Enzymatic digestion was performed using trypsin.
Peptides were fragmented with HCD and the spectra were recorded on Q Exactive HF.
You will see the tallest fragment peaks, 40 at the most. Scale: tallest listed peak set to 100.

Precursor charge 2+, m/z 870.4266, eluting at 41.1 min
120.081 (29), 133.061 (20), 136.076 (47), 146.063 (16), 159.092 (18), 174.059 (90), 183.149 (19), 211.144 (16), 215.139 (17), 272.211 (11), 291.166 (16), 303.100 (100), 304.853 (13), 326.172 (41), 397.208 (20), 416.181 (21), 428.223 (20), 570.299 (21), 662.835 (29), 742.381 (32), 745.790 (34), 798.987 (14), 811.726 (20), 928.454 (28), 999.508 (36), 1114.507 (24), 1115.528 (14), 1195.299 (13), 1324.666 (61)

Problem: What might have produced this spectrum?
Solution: {"(+42.01)-MELPLDAWATAAHGSK": "99%"}

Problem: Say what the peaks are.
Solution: 146.06 is a1, 159.09 is imm W, 174.06 is b1, 183.15 is internal-LP-CO, 211.14 is internal-LP, 291.17 is y3, 303.10 is b2, 326.17 is internal-PLD, 397.21 is internal-PLDA, 416.18 is b3, 428.22 is y4, 570.30 is y6, 662.84 is y13 2+, 742.38 is y8, 928.45 is y9, 999.51 is y10, 1114.51 is y11, 1324.67 is y13

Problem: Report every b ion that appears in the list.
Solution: b1, b2 and b3.

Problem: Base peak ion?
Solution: For m/z 303.100, the assignment is b2: the first 2 residues (ME), charge 1+.